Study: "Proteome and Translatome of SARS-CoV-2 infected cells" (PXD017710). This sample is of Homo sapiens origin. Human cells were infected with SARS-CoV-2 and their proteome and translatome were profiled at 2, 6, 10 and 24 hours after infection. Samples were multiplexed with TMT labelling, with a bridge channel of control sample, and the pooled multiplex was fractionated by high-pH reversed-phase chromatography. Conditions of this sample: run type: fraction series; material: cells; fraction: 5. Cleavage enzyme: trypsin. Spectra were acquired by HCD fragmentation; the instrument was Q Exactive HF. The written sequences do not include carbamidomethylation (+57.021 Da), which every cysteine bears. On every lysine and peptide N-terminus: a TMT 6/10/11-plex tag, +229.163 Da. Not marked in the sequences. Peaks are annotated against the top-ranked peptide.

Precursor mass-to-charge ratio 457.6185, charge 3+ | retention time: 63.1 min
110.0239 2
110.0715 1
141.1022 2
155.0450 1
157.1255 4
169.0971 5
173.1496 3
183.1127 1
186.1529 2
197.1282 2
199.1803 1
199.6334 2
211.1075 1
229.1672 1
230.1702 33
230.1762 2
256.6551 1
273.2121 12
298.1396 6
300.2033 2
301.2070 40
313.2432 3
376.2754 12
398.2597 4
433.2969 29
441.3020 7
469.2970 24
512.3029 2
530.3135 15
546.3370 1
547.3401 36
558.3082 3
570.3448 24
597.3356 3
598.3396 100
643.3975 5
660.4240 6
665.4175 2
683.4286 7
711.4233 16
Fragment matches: y1 +K at 376.2754, y2 +G at 433.2969, y3 +N at 547.3401, y4 +L at 660.4240, b1 +A at 301.2070, b2 +P at 398.2597, b3 +A at 469.2970, b4 +E at 598.3396, b5 +I at 711.4233, y3-NH3 at 530.3135, y4-NH3 at 643.3975, a1 at 273.2121, a3 at 441.3020, a4 at 570.3448, a5 at 683.4286, internal PA-CO at 141.1022, internal PA at 169.0971, internal PAE at 298.1396, tag ion at 230.1702
Likeliest peptide: APAEILNGK
Reliability: 0.99
Monoisotopic mass: 1369.8335 Da | Error: +0.1 ppm | Share of listed intensity explained: 90% | Cleavages seen: 8 of 8 | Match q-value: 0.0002